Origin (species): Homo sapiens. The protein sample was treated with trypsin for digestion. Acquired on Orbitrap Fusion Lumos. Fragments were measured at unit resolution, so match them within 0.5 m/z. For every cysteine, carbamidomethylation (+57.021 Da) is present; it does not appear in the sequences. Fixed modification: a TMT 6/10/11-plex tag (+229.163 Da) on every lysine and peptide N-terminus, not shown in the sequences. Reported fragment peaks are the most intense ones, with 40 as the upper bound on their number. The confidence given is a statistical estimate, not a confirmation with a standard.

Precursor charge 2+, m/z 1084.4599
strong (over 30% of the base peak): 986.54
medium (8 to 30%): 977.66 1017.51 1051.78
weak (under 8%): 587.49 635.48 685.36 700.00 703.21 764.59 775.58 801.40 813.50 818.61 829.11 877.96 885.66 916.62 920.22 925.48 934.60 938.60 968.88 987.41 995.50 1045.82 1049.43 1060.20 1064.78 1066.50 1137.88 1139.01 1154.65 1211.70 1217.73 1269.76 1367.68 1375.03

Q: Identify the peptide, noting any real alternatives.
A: KSTYFS(ph)DEEELS(ph)D
Estimated probability: 0.90
Could also be: KS(ph)TYFSDEEELS(ph)D [0.05]

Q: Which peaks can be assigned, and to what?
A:
* 587.49 = b1
* 635.48 = b7-H3PO4++
* 703.21 = y6-H3PO4
* 764.59 = b9-H3PO4++
* 829.11 = b10-H3PO4++
* 885.66 = b11-H3PO4++
* 938.60 = b4
* 1154.65 = b6-H3PO4
* 1269.76 = b7-H3PO4
* 1367.68 = b7

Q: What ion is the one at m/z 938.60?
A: For m/z 938.60, the assignment is b4: the first 4 residues (KSTY), charge 1+.

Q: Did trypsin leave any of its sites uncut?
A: 1 left uncut: after K1.

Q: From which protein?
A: Zinc finger CCHC-type and RNA-binding motif-containing protein 1 (ZCRB1, Q8TBF4), residues 205 to 217.